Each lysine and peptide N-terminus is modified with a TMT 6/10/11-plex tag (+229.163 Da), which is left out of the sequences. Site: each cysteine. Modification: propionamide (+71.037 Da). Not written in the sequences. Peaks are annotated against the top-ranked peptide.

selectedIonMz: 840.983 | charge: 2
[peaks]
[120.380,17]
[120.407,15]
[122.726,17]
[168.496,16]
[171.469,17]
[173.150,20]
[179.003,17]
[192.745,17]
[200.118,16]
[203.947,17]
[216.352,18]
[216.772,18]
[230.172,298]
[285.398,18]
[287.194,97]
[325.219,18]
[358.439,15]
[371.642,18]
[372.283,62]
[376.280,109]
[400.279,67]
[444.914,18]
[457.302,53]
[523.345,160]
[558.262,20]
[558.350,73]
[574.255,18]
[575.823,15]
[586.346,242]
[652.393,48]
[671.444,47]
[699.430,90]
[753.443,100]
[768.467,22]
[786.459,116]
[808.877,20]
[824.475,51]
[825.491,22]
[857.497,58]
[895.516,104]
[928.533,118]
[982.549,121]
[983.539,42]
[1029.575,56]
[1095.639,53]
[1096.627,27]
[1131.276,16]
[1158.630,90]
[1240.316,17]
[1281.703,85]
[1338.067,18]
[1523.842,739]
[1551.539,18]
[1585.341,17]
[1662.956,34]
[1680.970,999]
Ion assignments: 376.280 [y1 +K], 523.345 [y2 +F], 652.393 [y3 +E], 753.443 [y4 +T], 824.475 [y5 +A], 895.516 [y6 +A], 982.549 [y7 +S], 1095.639 [y8 +I], 1281.703 [y10 +GE], 287.194 [b1 +G], 400.279 [b2 +L], 457.302 [b3 +G], 586.346 [b4 +E], 699.430 [b5 +I], 786.459 [b6 +S], 857.497 [b7 +A], 928.533 [b8 +A], 1029.575 [b9 +T], 1158.630 [b10 +E], 372.283 [a2], 558.350 [a4], 1680.970 [prec], 230.172 [cleaved tag]
Likeliest peptide: GLGEISAATEFK
Conf.: firm, 99%
Formula: C70[13C]8H127N15[15N]2O23
Calculated mass: 1679.9500 Da
Cleavages seen: 11 of 11
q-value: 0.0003
Precursor neutral mass: 1679.951 Da

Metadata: The sample material stems from Mus musculus. Digestion was done with trypsin. Source instrument: LTQ Orbitrap Velos. Note that fragments of known charge are reported as if singly charged.